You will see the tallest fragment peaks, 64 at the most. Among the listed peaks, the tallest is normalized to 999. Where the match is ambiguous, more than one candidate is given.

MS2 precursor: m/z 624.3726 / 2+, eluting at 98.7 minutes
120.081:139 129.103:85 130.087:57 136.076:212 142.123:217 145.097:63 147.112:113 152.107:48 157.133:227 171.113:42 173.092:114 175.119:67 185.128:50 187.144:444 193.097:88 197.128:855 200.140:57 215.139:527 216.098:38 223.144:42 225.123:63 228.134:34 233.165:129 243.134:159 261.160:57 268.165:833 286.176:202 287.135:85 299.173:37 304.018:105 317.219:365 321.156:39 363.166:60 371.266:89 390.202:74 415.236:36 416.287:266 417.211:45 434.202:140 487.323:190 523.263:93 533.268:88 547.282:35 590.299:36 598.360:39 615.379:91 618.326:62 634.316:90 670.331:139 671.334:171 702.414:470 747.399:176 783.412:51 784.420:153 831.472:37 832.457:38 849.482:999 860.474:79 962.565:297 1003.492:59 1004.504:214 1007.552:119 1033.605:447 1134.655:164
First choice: ITAIFSQAVGLK
Confidence: near certain
Mods: none; Chemical formula: C58H98N14O16; Share of listed intensity explained: 73%; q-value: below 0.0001; From protein: 3-octaprenyl-4-hydroxybenzoate decarboxylase (yigC, A0AAI8MNU3); Location: 471-482; Residues whose order the peaks leave open: G10-L11
Marked peaks:
120.081 139 F immonium
129.103 85 y1-H2O
130.087 57 y1-NH3
136.076 212 none
142.123 217 none
145.097 63 internal TA-CO
147.112 113 y1
152.107 48 none
157.133 227 internal AI-CO
171.113 42 internal AV
173.092 114 internal TA
175.119 67 none
185.128 50 internal AI
187.144 444 a2
193.097 88 none
197.128 855 b2-H2O
200.140 57 none
215.139 527 b2
216.098 38 internal SQ
223.144 42 none
225.123 63 none
228.134 34 internal AVG
233.165 129 internal IF-CO
243.134 159 none
261.160 57 internal IF
268.165 833 b3-H2O
286.176 202 b3
287.135 85 internal SQA
299.173 37 internal QAV
304.018 105 none
317.219 365 y3
321.156 39 none
363.166 60 internal FSQ
371.266 89 none
390.202 74 none
415.236 36 none
416.287 266 y4
417.211 45 none
434.202 140 internal FSQA
487.323 190 y5
523.263 93 none
533.268 88 none
547.282 35 none
590.299 36 none
598.360 39 y6-NH3
615.379 91 y6
618.326 62 none
634.316 90 none
670.331 139 none
671.334 171 none
702.414 470 y7
747.399 176 none
783.412 51 none
784.420 153 none
831.472 37 y8-H2O
832.457 38 b8
849.482 999 y8
860.474 79 none
962.565 297 y9
1003.492 59 none
1004.504 214 none
1007.552 119 none
1033.605 447 y10
1134.655 164 y11
Looks chimeric with: IEFILTEAASR (2+, m/z 625.34): y1 175.119, b2 243.134, b3 390.202, y5 533.268, y6 634.316, y7 747.399, y9 1007.552

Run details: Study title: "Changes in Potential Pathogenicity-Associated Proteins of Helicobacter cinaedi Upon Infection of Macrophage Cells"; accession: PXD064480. Sampled organism(s): Helicobacter cinaedi CCUG 18818 = ATCC BAA-847. Recorded for this sample: strain: ATCC BAA-847. The proteins were cleaved with trypsin. The measurements were made on Q Exactive HF.